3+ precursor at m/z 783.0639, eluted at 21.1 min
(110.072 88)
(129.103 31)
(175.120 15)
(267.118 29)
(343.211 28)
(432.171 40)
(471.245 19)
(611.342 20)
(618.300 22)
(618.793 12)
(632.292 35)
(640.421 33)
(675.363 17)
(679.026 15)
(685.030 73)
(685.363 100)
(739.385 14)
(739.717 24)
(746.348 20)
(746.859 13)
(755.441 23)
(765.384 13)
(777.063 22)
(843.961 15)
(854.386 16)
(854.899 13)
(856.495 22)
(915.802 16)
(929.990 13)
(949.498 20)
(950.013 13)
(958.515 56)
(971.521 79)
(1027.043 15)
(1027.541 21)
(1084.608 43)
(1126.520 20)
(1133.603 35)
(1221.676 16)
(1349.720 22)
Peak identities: imm H at 110.072, y1 at 175.120, a2 at 267.118, y3 at 343.211, b3 at 432.171, y11++ at 611.342, b12++ at 632.292, y6 at 640.421, y13++ at 675.363, y20+++ at 685.030, y20+++ M+1 at 685.363, y21+++ at 739.385, y21+++ M+1 at 739.717, b14++ at 746.348, y7 at 755.441, precursor-H2O+++ at 777.063, y16++ at 843.961, b16++ at 854.386, y8 at 856.495, y18++ at 929.990, y19-H2O++ at 949.498, y19-NH3++ at 950.013, y19++ at 958.515, y9 at 971.521, y20++ at 1027.043, y20++ M+1 at 1027.541, y10 at 1084.608, b11 at 1126.520, y11 at 1221.676, y13 at 1349.720
Peptide: MYHGTAHTVGAHIDTDAIIPAR
ID confidence: 99%
Formula: C102H159N31O31S; Monoisotopic mass: 2346.1539 Da; Precursor mass error: +6.8 ppm; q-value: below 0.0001; From protein: 3-isopropylmalate dehydratase small subunit (leuD, A0A4P6I2W6)

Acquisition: Cleaved with trypsin. For these measurements the instrument was Orbitrap Exploris 480 and fragmentation was done by HCD.